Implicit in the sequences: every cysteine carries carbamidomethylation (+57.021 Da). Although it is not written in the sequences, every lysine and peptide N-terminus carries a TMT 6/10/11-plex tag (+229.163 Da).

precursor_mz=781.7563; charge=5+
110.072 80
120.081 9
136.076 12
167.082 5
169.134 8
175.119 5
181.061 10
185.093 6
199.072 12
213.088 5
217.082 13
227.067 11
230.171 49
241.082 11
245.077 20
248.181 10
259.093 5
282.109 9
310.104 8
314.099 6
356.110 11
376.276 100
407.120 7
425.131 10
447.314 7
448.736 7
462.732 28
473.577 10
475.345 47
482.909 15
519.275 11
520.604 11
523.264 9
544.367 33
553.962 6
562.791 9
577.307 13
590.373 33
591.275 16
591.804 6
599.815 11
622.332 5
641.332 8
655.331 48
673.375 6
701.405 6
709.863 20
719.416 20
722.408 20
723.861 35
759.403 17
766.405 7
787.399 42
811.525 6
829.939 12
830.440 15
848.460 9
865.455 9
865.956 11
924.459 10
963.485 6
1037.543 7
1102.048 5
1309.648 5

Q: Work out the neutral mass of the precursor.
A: 3903.745 Da, from (m/z − 1.00728) × 5.

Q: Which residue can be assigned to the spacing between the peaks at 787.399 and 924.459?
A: The spacing of 137.060 matches histidine (H), whose residue mass is 137.059.

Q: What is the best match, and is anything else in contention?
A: CGSGPVHISGQHLVAVEEDAES(ph)EDEDEEDVK
Match confidence: 0.99
Also possible: nothing close

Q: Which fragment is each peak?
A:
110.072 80 imm(H)
120.081 9 unassigned
136.076 12 unassigned
167.082 5 unassigned
169.134 8 unassigned
175.119 5 unassigned
181.061 10 unassigned
185.093 6 unassigned
199.072 12 unassigned
213.088 5 unassigned
217.082 13 int ED-28
227.067 11 int ED-18
230.171 49 whole tag
241.082 11 int EE-18
245.077 20 int ED
248.181 10 unassigned
259.093 5 int EE
282.109 9 unassigned
310.104 8 unassigned
314.099 6 unassigned
356.110 11 unassigned
376.276 100 y1
407.120 7 unassigned
425.131 10 unassigned
447.314 7 unassigned
448.736 7 unassigned
462.732 28 b7^2+
473.577 10 unassigned
475.345 47 y2
482.909 15 b12^3+
519.275 11 b8^2+
520.604 11 b13^3+
523.264 9 unassigned
544.367 33 unassigned
553.962 6 unassigned
562.791 9 b9^2+
577.307 13 b15^3+
590.373 33 y3
591.275 16 b4
591.804 6 unassigned
599.815 11 unassigned
622.332 5 unassigned
641.332 8 unassigned
655.331 48 b11^2+
673.375 6 unassigned
701.405 6 y4-18
709.863 20 unassigned
719.416 20 y4
722.408 20 unassigned
723.861 35 b12^2+
759.403 17 a6
766.405 7 unassigned
787.399 42 b6
811.525 6 unassigned
829.939 12 b14^2+
830.440 15 y5-18
848.460 9 y5
865.455 9 b15^2+
865.956 11 b15^2+ isotope
924.459 10 b7
963.485 6 y6
1037.543 7 b8
1102.048 5 unassigned
1309.648 5 b11

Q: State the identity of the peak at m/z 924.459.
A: Assignment for m/z 924.459: b7, i.e. the first 7 residues (CGSGPVH), charge 1+.

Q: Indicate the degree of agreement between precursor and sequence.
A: theoretical_mz=781.7553; error=+1.3 ppm.

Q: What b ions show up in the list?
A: b4, b6, b7, b8, b9, b11, b12, b13, b14 and b15.